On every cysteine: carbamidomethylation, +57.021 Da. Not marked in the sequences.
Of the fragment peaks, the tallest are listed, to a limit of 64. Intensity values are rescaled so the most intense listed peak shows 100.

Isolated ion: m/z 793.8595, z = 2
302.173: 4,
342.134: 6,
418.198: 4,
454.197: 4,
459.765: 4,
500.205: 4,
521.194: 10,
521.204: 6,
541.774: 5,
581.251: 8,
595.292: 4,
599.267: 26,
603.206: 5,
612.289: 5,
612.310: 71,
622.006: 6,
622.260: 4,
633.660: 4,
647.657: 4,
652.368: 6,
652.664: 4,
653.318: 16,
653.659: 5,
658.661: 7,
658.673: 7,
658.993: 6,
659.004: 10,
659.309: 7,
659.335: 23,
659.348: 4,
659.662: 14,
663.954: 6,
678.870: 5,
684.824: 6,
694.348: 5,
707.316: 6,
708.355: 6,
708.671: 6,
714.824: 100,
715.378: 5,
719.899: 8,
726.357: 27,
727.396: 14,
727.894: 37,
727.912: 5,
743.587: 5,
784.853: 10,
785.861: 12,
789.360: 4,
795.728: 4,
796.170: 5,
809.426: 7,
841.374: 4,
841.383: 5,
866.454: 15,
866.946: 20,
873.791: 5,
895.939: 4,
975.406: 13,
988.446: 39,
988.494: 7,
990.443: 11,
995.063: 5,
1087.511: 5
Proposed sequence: GTPDEVFDNPPNER
Match confidence: 99%
Modifications: none; Elemental formula: C67H99N19O26; Calculated mass: 1585.7009 Da; Intensity explained: 46%; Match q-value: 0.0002; Source protein: Trehalose/maltose import ATP-binding protein MalK (NEF87_002474, A0ABY6HUG6); Position in protein: 237-250; Order taken from the database: G1-T2, P3-E5, N12-R14
Peak assignments:
302.173: 4 <n/a>,
342.134: 6 <n/a>,
418.198: 4 <y3>,
454.197: 4 <n/a>,
459.765: 4 <n/a>,
500.205: 4 <b5>,
521.194: 10 <n/a>,
521.204: 6 <n/a>,
541.774: 5 <n/a>,
581.251: 8 <b6-H2O>,
595.292: 4 <y5-NH3>,
599.267: 26 <b6>,
603.206: 5 <n/a>,
612.289: 5 <n/a>,
612.310: 71 <y5>,
622.006: 6 <n/a>,
622.260: 4 <n/a>,
633.660: 4 <n/a>,
647.657: 4 <n/a>,
652.368: 6 <n/a>,
652.664: 4 <n/a>,
653.318: 16 <n/a>,
653.659: 5 <n/a>,
658.661: 7 <n/a>,
658.673: 7 <n/a>,
658.993: 6 <n/a>,
659.004: 10 <n/a>,
659.309: 7 <n/a>,
659.335: 23 <n/a>,
659.348: 4 <n/a>,
659.662: 14 <n/a>,
663.954: 6 <n/a>,
678.870: 5 <n/a>,
684.824: 6 <n/a>,
694.348: 5 <n/a>,
707.316: 6 <n/a>,
708.355: 6 <y6-H2O>,
708.671: 6 <n/a>,
714.824: 100 <y12++>,
715.378: 5 <n/a>,
719.899: 8 <n/a>,
726.357: 27 <y6>,
727.396: 14 <n/a>,
727.894: 37 <n/a>,
727.912: 5 <n/a>,
743.587: 5 <n/a>,
784.853: 10 <precursor-H2O++>,
785.861: 12 <n/a>,
789.360: 4 <n/a>,
795.728: 4 <n/a>,
796.170: 5 <n/a>,
809.426: 7 <n/a>,
841.374: 4 <n/a>,
841.383: 5 <y7>,
866.454: 15 <n/a>,
866.946: 20 <n/a>,
873.791: 5 <n/a>,
895.939: 4 <n/a>,
975.406: 13 <b9>,
988.446: 39 <y8>,
988.494: 7 <n/a>,
990.443: 11 <n/a>,
995.063: 5 <n/a>,
1087.511: 5 <y9>

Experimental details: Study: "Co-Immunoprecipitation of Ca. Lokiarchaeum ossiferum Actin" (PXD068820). Sample organism: Candidatus Lokiarchaeum ossiferum. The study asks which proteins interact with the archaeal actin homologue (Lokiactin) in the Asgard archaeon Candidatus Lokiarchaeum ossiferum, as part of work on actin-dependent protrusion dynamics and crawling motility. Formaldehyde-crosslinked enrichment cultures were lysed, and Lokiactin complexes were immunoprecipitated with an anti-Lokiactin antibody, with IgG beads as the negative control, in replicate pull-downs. Experimental condition: material: formaldehyde-crosslinked cell lysate; treatment: IgG beads (control); extract: immunoprecipitation, on-bead digest. Digestion protease: trypsin. Instrument: timsTOF HT.